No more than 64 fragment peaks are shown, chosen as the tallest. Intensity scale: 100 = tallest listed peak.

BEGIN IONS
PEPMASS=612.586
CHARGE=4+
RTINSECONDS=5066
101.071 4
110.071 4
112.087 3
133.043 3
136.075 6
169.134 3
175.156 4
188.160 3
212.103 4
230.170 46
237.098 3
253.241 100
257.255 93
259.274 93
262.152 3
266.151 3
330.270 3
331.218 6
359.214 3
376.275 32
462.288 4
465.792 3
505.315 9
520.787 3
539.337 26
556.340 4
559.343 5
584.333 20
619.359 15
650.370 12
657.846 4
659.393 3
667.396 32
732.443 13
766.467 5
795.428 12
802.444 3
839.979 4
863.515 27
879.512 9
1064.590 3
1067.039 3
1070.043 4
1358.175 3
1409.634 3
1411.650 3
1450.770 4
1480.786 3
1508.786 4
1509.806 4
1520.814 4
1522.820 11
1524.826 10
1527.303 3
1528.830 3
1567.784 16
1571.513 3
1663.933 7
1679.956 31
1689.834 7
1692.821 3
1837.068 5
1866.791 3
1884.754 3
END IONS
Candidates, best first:
- [TMT6plex]-TNRPNVELC[Carbamidomethyl]RDPVQYK[TMT6plex] - 0.90
Source protein: Tektin (MGAL_10B025588, A0A8B6GPN2)
Stretches of unproven order: N2-E7, L8-D11
Fragment matches: [(101.071, "immonium Q"), (112.087, "immonium R-NH3"), (133.043, "immonium C(cam)"), (136.075, "immonium Y"), (230.170, "whole tag"), (331.218, "b1"), (376.275, "y1"), (520.787, "b7²⁺"), (539.337, "y2"), (584.333, "b3-NH3"), (650.370, "y3-NH3"), (667.396, "y3"), (766.467, "y4"), (795.428, "b5-NH3"), (863.515, "y5"), (1567.784, "b11-NH3")]

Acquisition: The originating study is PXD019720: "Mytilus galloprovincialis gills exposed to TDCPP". The material is from Mytilus galloprovincialis. Mediterranean mussels were exposed for 7 and 28 days to seawater (control), an acetone solvent control, or 10 µg/L of the flame retardant TDCPP, and their gill proteomes were compared. Gill protein pools from the six treatments were labelled with TMT 6-plex, with one pool per treatment in each of three multiplexed experiments. Each experiment was split into eight high-pH reversed-phase fractions. Conditions of this sample: run type: fraction series; material: gills; mixed conditions: control, solvent control (acetone) and TDCPP 10 µg/L at 7 and 28 days; extract: high pH reversed-phase peptide fraction; fraction: fraction 5. Enzyme: trypsin. Tandem mass spectra were obtained on LTQ Orbitrap Elite.